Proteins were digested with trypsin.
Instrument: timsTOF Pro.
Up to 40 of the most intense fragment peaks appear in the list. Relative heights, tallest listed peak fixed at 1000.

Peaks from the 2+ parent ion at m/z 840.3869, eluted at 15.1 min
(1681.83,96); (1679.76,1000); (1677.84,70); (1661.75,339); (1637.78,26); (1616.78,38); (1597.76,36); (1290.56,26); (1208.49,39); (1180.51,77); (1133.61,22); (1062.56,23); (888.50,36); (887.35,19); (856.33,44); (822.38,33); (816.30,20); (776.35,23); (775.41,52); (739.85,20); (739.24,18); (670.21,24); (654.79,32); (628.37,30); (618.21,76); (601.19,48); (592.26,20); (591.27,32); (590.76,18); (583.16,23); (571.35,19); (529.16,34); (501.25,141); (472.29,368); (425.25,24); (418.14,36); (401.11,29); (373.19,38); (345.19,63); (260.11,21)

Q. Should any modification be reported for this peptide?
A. Yes. To be listed: carbamidomethylation on C2 and oxidation on M9.

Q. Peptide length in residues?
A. A total of 15 residues.

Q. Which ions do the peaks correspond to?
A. 472.29 y4, 571.35 y5, 628.37 y6, 775.41 y7, 888.50 y8, 1062.56 y10, 1133.61 y11, 776.35 y14²⁺, 418.14 b3, 618.21 b5, 1208.49 b11, 401.11 b3-NH3, 601.19 b5-NH3, 887.35 b8-H2O, 1679.76 prec

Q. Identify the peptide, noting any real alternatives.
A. QC[Carbamidomethyl]EEASSIM[Oxidation]GVPSLR
ID confidence: 99%
Probably co-isolated: MAGLQPAGVC[Carbamidomethyl]C[Carbamidomethyl]EIM[Oxidation]K [z=2] - 260.11 b3, 373.19 b4, 501.25 b5, 856.33 y6, 1180.51 y10